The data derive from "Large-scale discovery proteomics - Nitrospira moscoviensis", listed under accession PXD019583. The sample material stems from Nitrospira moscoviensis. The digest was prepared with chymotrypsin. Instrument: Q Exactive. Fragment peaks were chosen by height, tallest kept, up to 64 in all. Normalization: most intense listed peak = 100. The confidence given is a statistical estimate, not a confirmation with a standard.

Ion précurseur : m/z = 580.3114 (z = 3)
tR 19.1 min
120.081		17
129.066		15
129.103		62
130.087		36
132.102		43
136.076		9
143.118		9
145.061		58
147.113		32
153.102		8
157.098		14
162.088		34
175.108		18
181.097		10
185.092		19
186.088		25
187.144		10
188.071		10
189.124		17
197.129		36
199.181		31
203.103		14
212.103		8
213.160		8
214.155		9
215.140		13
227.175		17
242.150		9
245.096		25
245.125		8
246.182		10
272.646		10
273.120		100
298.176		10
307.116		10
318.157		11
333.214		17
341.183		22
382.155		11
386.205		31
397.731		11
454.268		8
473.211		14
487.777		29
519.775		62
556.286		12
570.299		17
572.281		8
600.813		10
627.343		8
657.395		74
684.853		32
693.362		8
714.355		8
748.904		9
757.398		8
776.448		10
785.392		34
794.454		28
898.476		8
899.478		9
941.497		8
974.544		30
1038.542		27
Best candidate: SGQLITTPM[Oxidation]HPNISVK
How sure: very strong, 99%
Also possible: n/a
Mods: oxidation on M9
Calculated mass: 1737.9084 Da
Explained intensity: 64%
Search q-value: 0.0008
Taxon: Nitrospira moscoviensis
Measured neutral mass: 1737.912 Da
Cleavage: one end was not made by the enzyme
Stretches of unproven order: S1-G2, I5-T6, P11-I13
Marked peaks: 129.103 (y1-18), 130.087 (y1-17), 145.061 (b2), 147.113 (y1), 175.108 (internal-TT-28), 185.092 (internal-TT-18), 186.088 (internal-GQ), 199.181 (internal-LI-28), 203.103 (internal-TT), 212.103 (internal-PN), 214.155 (internal-QL-28), 215.140 (y4-17(2+)), 227.175 (internal-LI), 242.150 (internal-QL), 245.096 (internal-PM[Oxidation]), 245.125 (a3), 246.182 (y2), 273.120 (b3), 333.214 (y3), 382.155 (internal-PM[Oxidation]H), 386.205 (b4), 397.731 (y7(2+)), 487.777 (y9-64(2+)), 519.775 (y9(2+)), 570.299 (y10(2+)), 657.395 (y6), 776.448 (y7-18), 794.454 (y7), 941.497 (y8), 974.544 (y9-64), 1038.542 (y9)